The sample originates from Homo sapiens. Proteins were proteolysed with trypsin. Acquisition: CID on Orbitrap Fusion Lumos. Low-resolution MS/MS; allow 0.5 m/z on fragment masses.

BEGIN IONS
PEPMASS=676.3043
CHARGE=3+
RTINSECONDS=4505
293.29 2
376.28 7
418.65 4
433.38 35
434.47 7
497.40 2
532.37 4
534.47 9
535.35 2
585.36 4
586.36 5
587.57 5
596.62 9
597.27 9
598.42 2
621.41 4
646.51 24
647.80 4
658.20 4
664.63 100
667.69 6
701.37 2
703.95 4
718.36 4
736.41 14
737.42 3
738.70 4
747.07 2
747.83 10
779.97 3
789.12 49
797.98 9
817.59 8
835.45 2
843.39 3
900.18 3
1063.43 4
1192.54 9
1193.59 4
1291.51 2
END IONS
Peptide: (tmt)-C(mmts)IC(mmts)N(deam)SGYEVDSTGK(tmt) (0.95)
Modifications: a TMT 6/10/11-plex tag on the N-terminus, methylthio (MMTS) blocking on C1, methylthio (MMTS) blocking on C3, deamidation on N4 and a TMT 6/10/11-plex tag on K14
Formula: C77[13C]8H137N17[15N]2O29S4
Precursor error: -0.5 ppm
Matched intensity: 56%
Bonds covered: 8 of 13
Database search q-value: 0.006
Source protein: Fibrillin-1 (FBN1, P35555)
Residues: 748-761
Peak annotations:
y1	376.28
y2	433.38
y3	534.47
y4	621.41
y5	736.41
y6	835.45
b5	843.39
b7	1063.43
b7^2	532.37
b8	1192.54
b8^2	596.62
b9	1291.51
b9^2	646.51
b10^2	703.95
b12^2	797.98
y5-H2O	718.36
b12-H2O^2	789.12
b13-H2O^2 or y6-H2O	817.59
y2 M+1	434.47
y3 M+1	535.35
y5 M+1	737.42
b8 M+1	1193.59